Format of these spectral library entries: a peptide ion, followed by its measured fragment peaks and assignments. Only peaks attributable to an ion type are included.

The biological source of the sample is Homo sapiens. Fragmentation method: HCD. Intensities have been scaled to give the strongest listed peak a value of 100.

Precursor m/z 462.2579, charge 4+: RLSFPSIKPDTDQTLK
(120.081, 100) [imm(F)], (129.103, 66) [y1-H2O], (130.087, 5) [y1-NH3], (147.113, 10) [y1], (157.098, 4) [int(PS-CO)], (167.082, 6) [int(PS-H2O)]
(173.129, 16) [int(LS-CO)], (183.114, 5) [int(LS-H2O)], (185.093, 16) [int(PS)], (201.124, 14) [int(LS)], (242.185, 7) [y2-H2O], (270.194, 11) [b2]
(280.166, 10) [int(PSI-H2O)], (298.177, 7) [int(PSI)], (329.230, 13) [a3], (339.215, 19) [b3-H2O], (357.226, 82) [b3], (361.247, 7) [y3]
(426.274, 5) [int(PSIK)], (429.163, 4) [int(PDTD)], (448.246, 28) [y12+++], (459.233, 5) [y8++], (472.279, 5) [y4-NH3], (476.299, 40) [a4]
(489.306, 7) [y4], (504.295, 67) [b4], (523.282, 14) [y9++], (579.829, 19) [y10++], (614.337, 5) [y11-H2O++], (623.339, 16) [y11++]
(662.862, 8) [y12-H2O++], (663.364, 8) [y12-H2O++ 13C], (671.867, 25) [y12++], (705.377, 7) [y6], (899.450, 8) [y8-H2O], (917.460, 76) [y8]
(1045.557, 8) [y9]
Assignment confidence: 99%

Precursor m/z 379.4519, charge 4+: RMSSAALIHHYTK
(110.071, 41) [imm(H)], (129.102, 37) [y1-H2O], (130.086, 21) [y1-NH3], (136.076, 8) [imm(Y)], (147.113, 23) [y1], (157.133, 40) [int(AL-CO)]
(185.128, 21) [int(AL)], (230.150, 7) [y2-H2O], (248.160, 19) [y2], (251.150, 25) [int(IH)], (260.154, 19) [a2], (271.121, 8) [b2-NH3]
(273.135, 13) [int(HY-CO)], (274.644, 7) [y4++], (275.124, 46) [int(HH)], (288.148, 41) [b2], (301.129, 49) [int(HY)], (343.173, 63) [y5++]
(347.186, 15) [a3], (357.170, 45) [b3-H2O], (364.231, 8) [int(LIH)], (375.180, 32) [b3], (388.208, 13) [int(IHH)], (399.716, 34) [y6++]
(402.177, 8) [int(HYT)], (411.224, 26) [y3], (434.217, 32) [a4], (444.202, 100) [b4-H2O], (456.258, 21) [y7++], (462.212, 92) [b4]
(491.777, 29) [y8++], (505.255, 37) [a5], (515.240, 11) [b5-H2O], (527.290, 9) [y9++], (530.272, 15) [y4-H2O], (533.250, 69) [b5]
(539.237, 7) [int(HHYT)], (548.282, 58) [y4], (576.290, 10) [a6], (604.287, 23) [b6], (667.329, 11) [y5-H2O], (685.340, 57) [y5]
(798.424, 19) [y6]
Assignment confidence: 99%

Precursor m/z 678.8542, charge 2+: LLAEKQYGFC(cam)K
(120.082, 9) [imm(F)], (129.103, 100) [y1-H2O], (130.087, 14) [y1-NH3], (133.043, 5) [imm(C(cam))], (136.076, 35) [imm(Y)], (147.114, 45) [y1]
(199.181, 79) [a2], (227.176, 62) [b2], (307.146, 35) [y2], (465.732, 16) [y7++], (511.232, 29) [y4], (565.771, 82) [y9++]
(622.307, 38) [y10++], (665.399, 11) [b6-H2O], (669.843, 11) [precursor-H2O++], (670.339, 13) [precursor-NH3++], (674.295, 31) [y5], (802.347, 12) [y6]
(930.463, 11) [y7], (1059.492, 18) [y8], (1130.538, 82) [y9]
Assignment confidence: 99%

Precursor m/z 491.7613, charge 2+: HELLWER
(110.072, 82) [imm(H)], (158.094, 3) [y1-NH3], (159.093, 3) [imm(W)], (175.120, 34) [y1], (239.115, 31) [a2], (243.135, 2) [int(EL)]
(249.099, 18) [b2-H2O], (267.110, 54) [b2], (287.138, 2) [y2-NH3], (304.163, 3) [y2], (362.183, 14) [b3-H2O], (380.195, 9) [b3]
(473.217, 9) [y3-NH3], (482.761, 2) [precursor-H2O++], (483.251, 2) [precursor-NH3++], (603.327, 29) [y4], (679.354, 4) [b5], (699.386, 3) [y5-NH3]
(716.413, 100) [y5], (808.408, 3) [b6], (845.457, 89) [y6]
Assignment confidence: 98%

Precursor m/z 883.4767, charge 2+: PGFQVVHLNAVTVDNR
(110.072, 3) [imm(H)], (120.082, 11) [imm(F)], (155.083, 11) [b2], (175.120, 8) [y1], (272.137, 13) [y2-NH3], (274.156, 4) [a3]
(276.135, 4) [int(FQ)], (289.163, 100) [y2], (302.151, 19) [b3], (402.215, 8) [a4], (404.191, 10) [y3], (430.210, 59) [b4]
(501.284, 23) [a5], (503.259, 4) [y4], (512.254, 8) [b5-NH3], (529.280, 51) [b5], (569.805, 9) [y10++], (600.351, 9) [a6]
(604.307, 19) [y5], (611.325, 4) [b6-NH3], (628.347, 33) [b6], (703.376, 10) [y6], (723.898, 3) [y13-H2O++], (724.403, 4) [y13-H2O++ 13C]
(732.907, 6) [y13++], (765.409, 28) [b7], (774.411, 19) [y7], (834.948, 8) [y15++], (871.432, 3) [y8-NH3], (874.468, 8) [precursor-H2O++]
(874.963, 18) [precursor-NH3++], (878.497, 25) [b8], (888.458, 52) [y8], (1001.546, 45) [y9], (1063.582, 9) [b10], (1138.602, 94) [y10]
(1162.650, 9) [b11], (1237.671, 60) [y11], (1336.733, 19) [y12], (1477.784, 20) [b14]
Assignment confidence: 99%